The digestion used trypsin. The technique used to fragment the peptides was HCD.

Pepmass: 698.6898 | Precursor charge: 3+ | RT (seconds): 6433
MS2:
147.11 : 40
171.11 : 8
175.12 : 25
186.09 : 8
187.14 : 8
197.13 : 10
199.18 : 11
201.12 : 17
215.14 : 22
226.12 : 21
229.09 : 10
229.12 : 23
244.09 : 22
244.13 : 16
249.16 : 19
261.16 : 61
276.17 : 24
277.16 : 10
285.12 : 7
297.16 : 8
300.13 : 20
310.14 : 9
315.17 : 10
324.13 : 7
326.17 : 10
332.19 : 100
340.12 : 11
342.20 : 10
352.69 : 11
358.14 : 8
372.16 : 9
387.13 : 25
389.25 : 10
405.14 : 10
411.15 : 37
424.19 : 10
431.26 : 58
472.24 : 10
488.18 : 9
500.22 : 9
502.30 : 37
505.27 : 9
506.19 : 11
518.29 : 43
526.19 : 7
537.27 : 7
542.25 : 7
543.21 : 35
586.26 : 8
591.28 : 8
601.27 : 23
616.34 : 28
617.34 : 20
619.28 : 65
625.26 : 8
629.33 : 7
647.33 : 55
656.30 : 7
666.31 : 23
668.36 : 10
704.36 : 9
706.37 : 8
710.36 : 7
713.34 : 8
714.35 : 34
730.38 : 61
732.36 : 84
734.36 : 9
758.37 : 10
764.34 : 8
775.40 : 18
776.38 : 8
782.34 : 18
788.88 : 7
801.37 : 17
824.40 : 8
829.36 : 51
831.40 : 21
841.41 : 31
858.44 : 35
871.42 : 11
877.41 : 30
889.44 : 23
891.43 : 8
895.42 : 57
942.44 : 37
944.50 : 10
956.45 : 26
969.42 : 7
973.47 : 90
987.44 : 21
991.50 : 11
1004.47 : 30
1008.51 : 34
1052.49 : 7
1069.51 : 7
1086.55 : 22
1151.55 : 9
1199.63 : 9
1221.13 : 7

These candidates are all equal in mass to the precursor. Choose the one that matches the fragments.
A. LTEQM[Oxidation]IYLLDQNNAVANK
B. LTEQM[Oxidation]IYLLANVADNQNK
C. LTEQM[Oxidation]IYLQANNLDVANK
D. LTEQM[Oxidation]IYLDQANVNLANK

Answer: A
Matched b and y ions per candidate: 17 for A, 11 for B, 12 for C and 11 for D.

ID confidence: confident, 99%
Peak identities: 147.11: y1; 171.11: int. AV; 186.09: int. NA; 187.14: a2; 197.13: b2-H2O; 201.12: int. LD-CO; 215.14: b2; 229.09: int. NN; 229.12: int. LD; 244.09: int. DQ; 244.13: y2-NH3; 249.16: int. IY-CO; 261.16: y2; 277.16: int. IY; 300.13: int. NNA; 315.17: y3-NH3; 326.17: b3-H2O; 332.19: y3; 342.20: int. LLD; 358.14: int. DQN; 387.13: int. EQM[Oxidation]-H2O; 405.14: int. EQM[Oxidation]; 424.19: int. M[Oxidation]IY; 431.26: y4; 472.24: b4; 502.30: y5; 505.27: int. YLLD; 506.19: int. TEQM[Oxidation]; 537.27: int. M[Oxidation]IYL; 591.28: a5; 601.27: b5-H2O; 616.34: y6; 619.28: b5; 668.36: b6-CH4SO; 704.36: a6; 714.35: b6-H2O; 730.38: y7; 732.36: b6; 841.41: y8-NH3; 858.44: y8; 877.41: b7-H2O; 895.42: b7; 956.45: y9-NH3; 973.47: y9; 1008.51: b8; 1086.55: y10; 1199.63: y11